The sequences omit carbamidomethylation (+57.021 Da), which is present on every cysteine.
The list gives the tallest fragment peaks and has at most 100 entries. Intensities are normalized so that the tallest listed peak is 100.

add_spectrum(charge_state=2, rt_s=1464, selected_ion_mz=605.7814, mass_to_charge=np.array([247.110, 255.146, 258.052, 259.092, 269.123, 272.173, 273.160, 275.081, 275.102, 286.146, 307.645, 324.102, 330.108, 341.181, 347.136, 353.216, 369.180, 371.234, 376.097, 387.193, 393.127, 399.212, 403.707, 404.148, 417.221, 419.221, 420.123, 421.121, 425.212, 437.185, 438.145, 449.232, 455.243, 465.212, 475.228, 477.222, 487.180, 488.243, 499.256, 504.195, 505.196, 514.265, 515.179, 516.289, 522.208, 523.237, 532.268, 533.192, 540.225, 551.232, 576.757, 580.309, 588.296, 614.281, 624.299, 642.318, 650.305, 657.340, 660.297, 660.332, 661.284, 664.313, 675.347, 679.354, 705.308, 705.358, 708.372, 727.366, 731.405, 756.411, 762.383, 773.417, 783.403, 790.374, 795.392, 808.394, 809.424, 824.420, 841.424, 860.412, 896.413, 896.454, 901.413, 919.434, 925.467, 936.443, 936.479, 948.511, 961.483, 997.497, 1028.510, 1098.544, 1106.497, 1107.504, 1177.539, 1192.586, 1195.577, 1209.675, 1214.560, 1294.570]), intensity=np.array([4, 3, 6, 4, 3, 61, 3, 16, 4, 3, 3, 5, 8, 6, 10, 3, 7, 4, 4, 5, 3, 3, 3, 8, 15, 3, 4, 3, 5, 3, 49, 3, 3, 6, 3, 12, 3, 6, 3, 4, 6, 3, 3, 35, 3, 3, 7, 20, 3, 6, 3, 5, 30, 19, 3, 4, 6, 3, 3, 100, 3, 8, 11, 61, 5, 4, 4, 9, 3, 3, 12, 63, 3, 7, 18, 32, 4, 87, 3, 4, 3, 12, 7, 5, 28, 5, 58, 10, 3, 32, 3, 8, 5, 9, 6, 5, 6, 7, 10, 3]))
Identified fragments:
272.173	y2
488.243	y4
660.332	y6
773.417	y7
936.479	y8
275.081	b2
438.145	b3
551.232	b4
255.146	y2-NH3
286.146	y5-H2O^2+
642.318	y6-H2O
258.052	b2-NH3
421.121	b3-NH3
705.308	b6-H2O
523.237	a4
437.185	int. CYI
ID: NCYIATTDPR [99%]
Modifications: only the fixed ones | Elemental formula: C50H79N15O18S | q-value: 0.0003 | Measured neutral mass: 1209.548 Da

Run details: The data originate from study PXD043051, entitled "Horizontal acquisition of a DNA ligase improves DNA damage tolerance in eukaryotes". Sample origin: Adineta vaga. Sample details: material: whole animal soluble protein extract. The protease here was trypsin. Instrument: timsTOF Pro.